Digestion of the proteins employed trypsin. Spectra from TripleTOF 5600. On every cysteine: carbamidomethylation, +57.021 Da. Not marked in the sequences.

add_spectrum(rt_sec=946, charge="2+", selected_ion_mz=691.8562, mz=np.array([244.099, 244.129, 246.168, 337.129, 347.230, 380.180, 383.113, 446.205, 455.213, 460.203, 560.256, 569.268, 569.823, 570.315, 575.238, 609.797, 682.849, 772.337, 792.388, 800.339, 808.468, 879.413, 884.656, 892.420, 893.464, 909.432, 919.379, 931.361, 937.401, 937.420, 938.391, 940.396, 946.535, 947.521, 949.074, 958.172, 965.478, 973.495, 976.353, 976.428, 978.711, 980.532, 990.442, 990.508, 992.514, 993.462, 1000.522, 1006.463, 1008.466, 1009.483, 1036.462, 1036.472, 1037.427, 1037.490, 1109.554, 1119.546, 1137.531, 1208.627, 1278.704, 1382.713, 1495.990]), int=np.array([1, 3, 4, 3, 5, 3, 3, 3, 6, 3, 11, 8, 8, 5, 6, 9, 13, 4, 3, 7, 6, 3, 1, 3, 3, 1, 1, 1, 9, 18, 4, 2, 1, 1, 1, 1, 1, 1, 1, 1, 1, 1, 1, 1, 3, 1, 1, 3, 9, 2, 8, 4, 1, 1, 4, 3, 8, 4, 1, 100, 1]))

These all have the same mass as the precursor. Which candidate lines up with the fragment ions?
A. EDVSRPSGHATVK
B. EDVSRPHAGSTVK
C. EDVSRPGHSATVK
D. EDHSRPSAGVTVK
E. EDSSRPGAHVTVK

It is E, EDSSRPGAHVTVK.

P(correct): 99%
Assignments: 937.420 (b9), 682.849 (precursor-H2O(2+)), 560.256 (b11-H2O(2+)), 609.797 (b12-H2O(2+)), 569.268 (b11(2+)), 569.823 (y11(2+)), 1137.531 (b11), 800.339 (b8), 808.468 (y8), 575.238 (b5), 347.230 (y3), 1036.472 (b10), 460.203 (b9-H2O(2+))